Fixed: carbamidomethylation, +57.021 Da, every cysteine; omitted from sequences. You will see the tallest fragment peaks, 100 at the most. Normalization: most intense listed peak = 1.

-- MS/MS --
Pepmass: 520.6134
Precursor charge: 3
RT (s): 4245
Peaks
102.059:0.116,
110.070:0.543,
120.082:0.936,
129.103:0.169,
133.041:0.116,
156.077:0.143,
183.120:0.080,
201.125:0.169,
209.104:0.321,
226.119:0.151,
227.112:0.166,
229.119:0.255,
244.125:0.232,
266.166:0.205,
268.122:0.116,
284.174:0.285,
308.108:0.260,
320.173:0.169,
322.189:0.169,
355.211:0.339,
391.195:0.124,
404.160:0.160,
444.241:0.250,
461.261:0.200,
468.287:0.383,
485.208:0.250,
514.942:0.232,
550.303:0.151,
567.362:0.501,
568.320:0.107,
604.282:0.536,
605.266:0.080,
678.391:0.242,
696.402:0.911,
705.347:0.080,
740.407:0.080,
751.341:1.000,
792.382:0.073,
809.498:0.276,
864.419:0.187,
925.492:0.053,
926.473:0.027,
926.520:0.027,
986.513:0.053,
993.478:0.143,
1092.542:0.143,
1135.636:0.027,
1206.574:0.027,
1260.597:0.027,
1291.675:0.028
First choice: KDSLCFIEVIAHK
Confidence in the match: very strong, 99%
Modifications: only the fixed ones
Chemical formula: C70H114N18O20S
Calculated monoisotopic mass: 1558.8177 Da
Precursor error: +0.4 ppm
Explained intensity: 76%
Bonds covered: 9 of 12
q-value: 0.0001
Order not shown by the fragments: K1-D2, S3-L4, H12-K13
Assignments: {"110.07": "Imm-H", "120.08": "Imm-F", "129.10": "y(1)-H2O", "201.13": "int SL", "209.10": "int AH", "226.12": "b(2)-H2O", "229.12": "int EV", "244.13": "b(2)", "284.17": "y(2)", "308.11": "int CF", "322.19": "int IAH", "355.21": "y(3)", "444.24": "b(4)", "468.29": "y(4)", "514.94": "precursor-NH3^3+", "567.36": "y(5)", "604.28": "b(5)", "678.39": "y(6)-H2O", "696.40": "y(6)", "751.34": "b(6)", "809.50": "y(7)", "864.42": "b(7)", "993.48": "b(8)", "1092.54": "b(9)"}

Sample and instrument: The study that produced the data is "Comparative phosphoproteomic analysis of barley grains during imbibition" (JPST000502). The sample: organism: Hordeum vulgare; strain: Golden Promise; material: embryo; extract: phosphopeptide enrichment (HAMMOC, titania). The proteins underwent trypsin digestion. The mass spectrometer used for acquisition was TripleTOF 5600.